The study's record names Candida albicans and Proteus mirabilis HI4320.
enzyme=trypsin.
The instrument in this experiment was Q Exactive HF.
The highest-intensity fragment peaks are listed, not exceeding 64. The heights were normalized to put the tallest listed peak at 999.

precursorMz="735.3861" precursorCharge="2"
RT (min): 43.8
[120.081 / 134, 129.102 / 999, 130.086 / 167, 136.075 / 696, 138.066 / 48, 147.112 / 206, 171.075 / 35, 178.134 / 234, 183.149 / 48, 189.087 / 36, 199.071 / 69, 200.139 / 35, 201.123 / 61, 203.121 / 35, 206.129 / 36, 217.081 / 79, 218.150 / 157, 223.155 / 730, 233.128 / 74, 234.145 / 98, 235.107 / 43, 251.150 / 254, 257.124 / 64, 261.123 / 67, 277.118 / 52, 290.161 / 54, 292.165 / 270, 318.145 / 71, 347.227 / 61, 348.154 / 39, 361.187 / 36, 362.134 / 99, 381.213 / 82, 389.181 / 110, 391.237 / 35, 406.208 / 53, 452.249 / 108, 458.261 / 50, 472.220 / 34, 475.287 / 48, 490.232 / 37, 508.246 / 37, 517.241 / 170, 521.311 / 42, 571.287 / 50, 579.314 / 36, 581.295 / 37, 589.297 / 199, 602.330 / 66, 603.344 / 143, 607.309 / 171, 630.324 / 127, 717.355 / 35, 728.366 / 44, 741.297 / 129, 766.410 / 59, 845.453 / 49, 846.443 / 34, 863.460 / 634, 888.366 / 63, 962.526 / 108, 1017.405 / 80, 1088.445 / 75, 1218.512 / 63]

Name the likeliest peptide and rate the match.
#1 ESYKVPYGAQLSK, probability 99%

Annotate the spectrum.
129.102 -> y1-H2O+ | 130.086 -> y1-NH3+ | 136.075 -> immonium Y | 147.112 -> y1+ | 189.087 -> a2+ | 199.071 -> b2-H2O+ | 217.081 -> b2+ | 234.145 -> y2+ | 257.124 -> internal GAQ | 318.145 -> internal PYG | 347.227 -> y3+ | 362.134 -> b3-H2O+ | 389.181 -> internal PYGA | 458.261 -> y4-NH3+ | 475.287 -> y4+ | 490.232 -> b4-H2O+ | 508.246 -> b4+ | 517.241 -> internal PYGAQ | 579.314 -> a5+ | 589.297 -> b5-H2O+ | 603.344 -> y6+ | 607.309 -> b5+ | 630.324 -> internal PYGAQL | 766.410 -> y7+ | 845.453 -> y8-H2O+ | 846.443 -> y8-NH3+ | 863.460 -> y8+ | 962.526 -> y9+
Probable co-eluting peptide: HIGGC[+57.0215]TDFEAYAK (2+), giving 218.150 -> y2+ | 251.150 -> b2+ | 381.213 -> y3+ | 452.249 -> y4+ | 581.295 -> y5+ | 741.297 -> b7+ | 888.366 -> b8+ | 1017.405 -> b9+ | 1088.445 -> b10+ | 1218.512 -> y11+